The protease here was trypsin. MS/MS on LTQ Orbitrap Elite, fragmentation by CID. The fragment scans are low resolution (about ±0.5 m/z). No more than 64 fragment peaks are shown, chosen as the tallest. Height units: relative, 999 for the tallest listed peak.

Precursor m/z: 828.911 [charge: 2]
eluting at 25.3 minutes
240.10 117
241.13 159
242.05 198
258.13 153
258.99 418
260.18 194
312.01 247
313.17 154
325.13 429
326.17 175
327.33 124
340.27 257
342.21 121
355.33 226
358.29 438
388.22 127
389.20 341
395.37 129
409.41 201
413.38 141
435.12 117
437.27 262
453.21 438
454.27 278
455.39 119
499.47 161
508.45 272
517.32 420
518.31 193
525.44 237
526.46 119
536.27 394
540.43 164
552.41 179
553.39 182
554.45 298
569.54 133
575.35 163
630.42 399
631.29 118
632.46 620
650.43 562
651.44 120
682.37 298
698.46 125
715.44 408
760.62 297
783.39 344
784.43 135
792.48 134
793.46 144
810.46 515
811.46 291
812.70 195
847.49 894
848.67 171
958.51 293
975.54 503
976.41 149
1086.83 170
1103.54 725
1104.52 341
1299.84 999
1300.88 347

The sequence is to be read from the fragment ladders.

From precursor m/z 828.911 and charge 2+, the neutral mass comes to 1655.807 Da.

Start at 19.018 (water plus a proton) and follow the y series from the C-terminus:
y? 388.22: +369.20 = a gap that this step does not resolve
y? 517.32: +129.10 = E
y? 632.46: +115.14 = D
y? 760.62: +128.16 = K/Q
y? 847.49: +86.87 = S
y? 975.54: +128.05 = K/Q
y? 1103.54: +128.00 = K/Q
y? 1299.84: +196.30 = perhaps P + V (order unknown)
Delta (MH+ - last y): 356.97 = a gap that this step does not resolve

b ladder, read from the N-terminal end, beginning with a proton (1.007):
b2 258.99: +257.98 = a mass that would fit E + E
b3 358.29: +99.30 = V
b5 554.45: +196.16 = perhaps P + V (order unknown)
b6 682.37: +127.92 = K/Q
b7 810.46: +128.09 = K/Q

The steps fix (257.98 Da)V(196.16 Da)(K/Q)(K/Q)S(K/Q)DE(369.20 Da), where a mass stands for residues that they leave open.

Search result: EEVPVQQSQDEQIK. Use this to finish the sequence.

257.98 = EE (calculated 258.085)
196.16 = PV (calculated 196.121)
369.20 = QIK (calculated 369.238)
Its calculated mass is 1655.800 Da, and the precursor gives 1655.807.

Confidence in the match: 0.99
Fragment ions: 241.13 = b2-H2O, 258.99 = b2, 340.27 = b3-H2O, 358.29 = b3, 388.22 = y3, 437.27 = b4-H2O, 517.32 = y4, 518.31 = y4 isotope, 536.27 = b5-H2O, 552.41 = y9++, 554.45 = b5, 632.46 = y5, 650.43 = y11++, 682.37 = b6, 760.62 = y6, 792.48 = b7-H2O, 793.46 = b7-NH3, 810.46 = b7, 811.46 = b7 isotope, 847.49 = y7, 848.67 = y7 isotope, 958.51 = y8-NH3, 975.54 = y8, 976.41 = y8 isotope, 1103.54 = y9, 1104.52 = y9 isotope, 1299.84 = y11, 1300.88 = y11 isotope